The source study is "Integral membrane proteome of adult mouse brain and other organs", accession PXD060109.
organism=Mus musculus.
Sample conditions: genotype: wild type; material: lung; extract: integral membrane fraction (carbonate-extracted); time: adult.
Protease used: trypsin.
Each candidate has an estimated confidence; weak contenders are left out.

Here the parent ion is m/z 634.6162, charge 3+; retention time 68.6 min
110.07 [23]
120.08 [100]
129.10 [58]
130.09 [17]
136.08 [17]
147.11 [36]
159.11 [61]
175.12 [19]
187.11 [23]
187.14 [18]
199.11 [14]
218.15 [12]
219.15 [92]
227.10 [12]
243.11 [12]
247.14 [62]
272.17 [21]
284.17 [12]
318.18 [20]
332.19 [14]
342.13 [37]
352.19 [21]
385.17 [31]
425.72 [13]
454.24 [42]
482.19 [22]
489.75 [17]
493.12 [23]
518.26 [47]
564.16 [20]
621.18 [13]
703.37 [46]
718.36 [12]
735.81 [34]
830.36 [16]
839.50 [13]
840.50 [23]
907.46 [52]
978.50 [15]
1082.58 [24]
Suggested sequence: VFANPEDC(+47.98)AGFGKGENAK
Certainty: strong
PTMs: trioxidation on C8 | Formula: C80H120N22O30S | Calculated mass: 1900.8261 Da | Precursor error: +0.3 ppm | Intensity explained: 70% | Cleavages seen: 11 of 17 | Species: Mus musculus
Peak assignments: immonium F (120.08); a2 (219.15); b2 (247.14); y1-H2O (129.10); y9 (907.46); y5 (518.26); y7 (703.37); y9(2+) (454.24); int PED (342.13); y1 (147.11); y14(2+) (735.81); int PEDC(+47.98) (493.12); y7(2+) (352.19); int PEDC(+47.98)A (564.16); b3 (318.18); y1-NH3 (130.09); y10(2+) (489.75); y10 (978.50); int PE-CO (199.11); y3 (332.19); int PEDC(+47.98)AG (621.18); y8(2+) (425.72); y2 (218.15); int PE (227.10)